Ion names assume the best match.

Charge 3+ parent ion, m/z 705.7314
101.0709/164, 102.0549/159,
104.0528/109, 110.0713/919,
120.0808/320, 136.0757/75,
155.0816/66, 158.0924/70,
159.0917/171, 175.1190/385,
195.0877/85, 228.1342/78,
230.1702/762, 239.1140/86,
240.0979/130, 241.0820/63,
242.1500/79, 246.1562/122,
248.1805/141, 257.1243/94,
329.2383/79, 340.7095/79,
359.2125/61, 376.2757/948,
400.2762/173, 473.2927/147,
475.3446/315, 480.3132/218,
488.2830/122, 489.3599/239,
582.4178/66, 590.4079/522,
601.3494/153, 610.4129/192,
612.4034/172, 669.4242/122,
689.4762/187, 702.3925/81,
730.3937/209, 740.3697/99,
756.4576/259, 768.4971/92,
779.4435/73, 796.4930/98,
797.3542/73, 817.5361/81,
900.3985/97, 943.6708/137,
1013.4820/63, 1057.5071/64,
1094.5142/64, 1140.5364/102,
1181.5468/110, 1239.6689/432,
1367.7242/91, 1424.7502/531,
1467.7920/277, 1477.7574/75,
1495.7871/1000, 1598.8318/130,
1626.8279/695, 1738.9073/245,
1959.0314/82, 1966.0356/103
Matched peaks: 376.2757 y1 +K[TMT6plex], 489.3599 y2 +L, 590.4079 y3 +T, 689.4762 y4 +V, 817.5361 y5 +Q, 155.0816 b2 +GP, 797.3542 b9, 1057.5071 b11 +FL, 1626.8279 b16, 1598.8318 a16, 101.0709 imm Q, 120.0808 imm F, 230.1702 intact tag
First choice: GPSGQGQGQFLIQQVTLK[TMT6plex]
Match confidence: 99%
PTMs: a TMT 6/10/11-plex tag on K18 | Chemical formula: C91[13C]4H156N25[15N]O28 | Calculated mass: 2114.1687 Da | Source protein: Mannosyl-oligosaccharide glucosidase (MOGS, Q13724) | Location: 310-327 | Organism: Homo sapiens

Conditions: The analysed material came from Homo sapiens. Experimental condition: material: esophageal biopsy; multiplexed: Barrett's esophagus, paired adjacent normal and non-Barrett's control biopsies. The peptides come from proteins digested with trypsin. MS used: Q Exactive HF-X. These are deconvoluted peaks, so an ion of higher charge, the precursor included, can appear at its 1+ m/z.